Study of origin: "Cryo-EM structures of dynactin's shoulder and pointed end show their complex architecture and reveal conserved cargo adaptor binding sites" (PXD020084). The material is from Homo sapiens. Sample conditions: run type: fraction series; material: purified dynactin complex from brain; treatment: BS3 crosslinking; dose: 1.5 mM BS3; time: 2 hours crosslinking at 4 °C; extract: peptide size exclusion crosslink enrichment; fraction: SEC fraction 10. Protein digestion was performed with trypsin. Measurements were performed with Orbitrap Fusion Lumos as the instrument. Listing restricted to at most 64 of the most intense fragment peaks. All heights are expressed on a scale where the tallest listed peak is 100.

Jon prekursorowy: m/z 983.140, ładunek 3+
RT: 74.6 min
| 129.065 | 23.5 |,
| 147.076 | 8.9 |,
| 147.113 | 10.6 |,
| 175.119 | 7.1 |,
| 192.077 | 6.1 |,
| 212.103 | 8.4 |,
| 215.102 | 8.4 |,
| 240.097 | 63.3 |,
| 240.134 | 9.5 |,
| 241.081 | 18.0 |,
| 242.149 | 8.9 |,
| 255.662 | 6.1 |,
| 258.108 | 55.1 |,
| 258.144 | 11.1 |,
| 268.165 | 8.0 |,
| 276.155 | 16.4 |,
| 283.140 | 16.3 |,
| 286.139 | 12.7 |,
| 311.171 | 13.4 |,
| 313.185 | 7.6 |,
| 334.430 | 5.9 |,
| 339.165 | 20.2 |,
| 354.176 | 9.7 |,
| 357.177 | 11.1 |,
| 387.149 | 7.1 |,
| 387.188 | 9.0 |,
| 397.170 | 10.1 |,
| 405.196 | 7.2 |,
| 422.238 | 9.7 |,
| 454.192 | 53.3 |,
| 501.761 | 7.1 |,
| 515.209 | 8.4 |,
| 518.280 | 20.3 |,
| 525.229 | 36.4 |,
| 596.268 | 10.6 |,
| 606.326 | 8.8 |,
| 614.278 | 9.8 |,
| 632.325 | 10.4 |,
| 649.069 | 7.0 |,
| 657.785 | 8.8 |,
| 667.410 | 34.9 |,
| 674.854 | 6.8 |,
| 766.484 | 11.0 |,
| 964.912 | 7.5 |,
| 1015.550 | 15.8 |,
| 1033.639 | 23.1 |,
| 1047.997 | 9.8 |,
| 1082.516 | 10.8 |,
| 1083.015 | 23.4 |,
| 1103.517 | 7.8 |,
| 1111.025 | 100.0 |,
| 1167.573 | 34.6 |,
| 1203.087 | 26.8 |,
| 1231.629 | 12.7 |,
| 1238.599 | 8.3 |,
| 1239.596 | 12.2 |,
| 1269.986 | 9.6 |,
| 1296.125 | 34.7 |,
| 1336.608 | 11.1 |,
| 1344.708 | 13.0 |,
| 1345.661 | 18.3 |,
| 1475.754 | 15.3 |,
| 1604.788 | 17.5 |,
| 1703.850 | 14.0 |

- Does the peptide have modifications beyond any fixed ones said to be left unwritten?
  No modification to report.

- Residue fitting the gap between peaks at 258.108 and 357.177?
  Subtraction gives 99.069, which matches the residue mass of valine (V) (99.068).

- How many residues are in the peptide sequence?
  It has 26 residues.

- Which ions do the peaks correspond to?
  * 129.065 = internal GA
* 147.113 = y1
* 215.102 = internal VD
* 240.097 = b2-H2O
* 241.081 = b2-NH3
* 242.149 = internal ALG
* 258.108 = b2
* 258.144 = y2-H2O
* 276.155 = y2
* 286.139 = internal VDA
* 313.185 = internal AALG
* 339.165 = b3-H2O
* 357.177 = b3
* 387.149 = internal GAEE
* 387.188 = y3-H2O
* 405.196 = y3
* 454.192 = b4-H2O
* 518.280 = y4
* 525.229 = b5-H2O
* 596.268 = b6-H2O
* 614.278 = b6
* 632.325 = y5
* 1015.550 = y8
* 1082.516 = y18^2+
* 1083.015 = y18^2+ isotope
* 1111.025 = y19^2+
* 1167.573 = y20^2+
* 1203.087 = y21^2+
* 1231.629 = y10
* 1238.599 = y22^2+
* 1296.125 = y23^2+
* 1344.708 = y11
* 1345.661 = y24^2+
* 1475.754 = y12
* 1604.788 = y13
* 1703.850 = y14

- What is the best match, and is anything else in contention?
  EQVDAALGAEEMVEMLTDRNLNLEEK
Assignment confidence: high

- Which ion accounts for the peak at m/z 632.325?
  That peak, m/z 632.325, is y5: the last 5 residues (NLEEK), charge 1+.

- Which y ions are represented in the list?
  y1, y2, y3, y4, y5, y8, y10, y11, y12, y13, y14, y18, y19, y20, y21, y22, y23 and y24.

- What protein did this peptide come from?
  Dynactin subunit 1 (DCTN1, Q14203), residues 428 to 453.

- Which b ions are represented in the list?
  b2, b3 and b6.